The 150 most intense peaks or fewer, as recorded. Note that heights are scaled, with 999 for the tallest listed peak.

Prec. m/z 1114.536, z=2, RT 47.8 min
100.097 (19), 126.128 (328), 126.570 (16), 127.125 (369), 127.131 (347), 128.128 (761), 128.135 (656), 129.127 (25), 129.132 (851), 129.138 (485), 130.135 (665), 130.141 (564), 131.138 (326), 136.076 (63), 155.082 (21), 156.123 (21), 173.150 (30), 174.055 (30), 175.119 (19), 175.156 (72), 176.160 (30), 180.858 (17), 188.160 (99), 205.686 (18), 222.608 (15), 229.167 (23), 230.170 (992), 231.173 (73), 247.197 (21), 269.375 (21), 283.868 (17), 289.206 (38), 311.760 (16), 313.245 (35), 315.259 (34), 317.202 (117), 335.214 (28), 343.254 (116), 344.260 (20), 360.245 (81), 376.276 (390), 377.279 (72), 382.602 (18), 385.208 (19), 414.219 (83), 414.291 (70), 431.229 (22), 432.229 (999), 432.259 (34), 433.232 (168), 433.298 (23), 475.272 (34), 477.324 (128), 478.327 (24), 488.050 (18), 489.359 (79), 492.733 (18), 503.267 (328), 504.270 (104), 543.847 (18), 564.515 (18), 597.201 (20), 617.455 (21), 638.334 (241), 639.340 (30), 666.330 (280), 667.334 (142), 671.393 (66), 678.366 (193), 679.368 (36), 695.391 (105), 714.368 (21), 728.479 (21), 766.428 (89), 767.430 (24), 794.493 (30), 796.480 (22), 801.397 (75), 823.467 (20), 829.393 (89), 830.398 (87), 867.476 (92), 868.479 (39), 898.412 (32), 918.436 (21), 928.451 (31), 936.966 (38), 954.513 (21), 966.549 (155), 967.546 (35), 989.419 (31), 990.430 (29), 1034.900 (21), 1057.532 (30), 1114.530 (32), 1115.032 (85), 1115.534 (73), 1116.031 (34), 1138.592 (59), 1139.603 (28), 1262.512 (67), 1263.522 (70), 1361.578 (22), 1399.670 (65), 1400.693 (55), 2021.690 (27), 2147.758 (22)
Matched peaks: y(1) +K[TMT6plex] (376.28), y(2) +T (477.32), y(3) +W[Dioxidation] (695.39), y(4) +A (766.43), y(5) +T (867.48), y(6) +V (966.55), y(8) +GD (1138.59), y(10) +C[Carbamidomethyl]T (1399.67), b(1) +[TMT6plex]-S (317.20), b(2) +D (432.23), b(3) +A (503.27), b(4) +Y (666.33), b(5) +Y (829.39), b(6) +C[Carbamidomethyl] (989.42), b(9) +TGD (1262.51), b(10) +V (1361.58), y(3)-NH3 (678.37), b(2)-H2O (414.22), a(1) (289.21), a(3) (475.27), a(4) (638.33), a(5) (801.40), p++ (1114.53), Y immonium (136.08), whole tag (230.17), tag reporter (126.13), tag reporter (127.13), tag reporter (127.13), tag reporter (128.13), tag reporter (128.14), tag reporter (129.13), tag reporter (129.13), tag reporter (129.14), tag reporter (130.14), tag reporter (130.14), tag reporter (131.14), whole tag isotope (231.17), y(1) isotope (377.28), b(2) isotope (433.23), y(2) isotope (478.33), b(3) isotope (504.27), a(4) isotope (639.34), b(4) isotope (667.33), y(3)-NH3 isotope (679.37), y(4) isotope (767.43), b(5) isotope (830.40), y(5) isotope (868.48), y(6) isotope (967.55), b(6) isotope (990.43), y(8) isotope (1139.60), b(9) isotope (1263.52)
Candidates:
#1 [TMT6plex]-SDAYYC[Carbamidomethyl]TGDVTAW[Dioxidation]TK[TMT6plex]: 90%
Modified residues: a TMT 6/10/11-plex tag on the N-terminus, carbamidomethylation on C6, dioxidation on W13 and a TMT 6/10/11-plex tag on K15
Share of listed intensity explained: 86%
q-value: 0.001
Protein's organism: Mus musculus
Measured neutral mass: 2227.057 Da

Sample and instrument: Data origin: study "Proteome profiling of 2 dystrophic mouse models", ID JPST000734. Organism: Mus musculus. Conditions of this sample: strain: C57BL/6 background; material: tibialis anterior muscle; health: mixed: healthy and Duchenne muscular dystrophy models; time: 16 weeks of age; multiplexed genotypes: wild type, mdx, mdx52 (3 mice each); fraction: IEF fraction 20. The proteins had been digested by trypsin. Acquired on Q Exactive with HCD.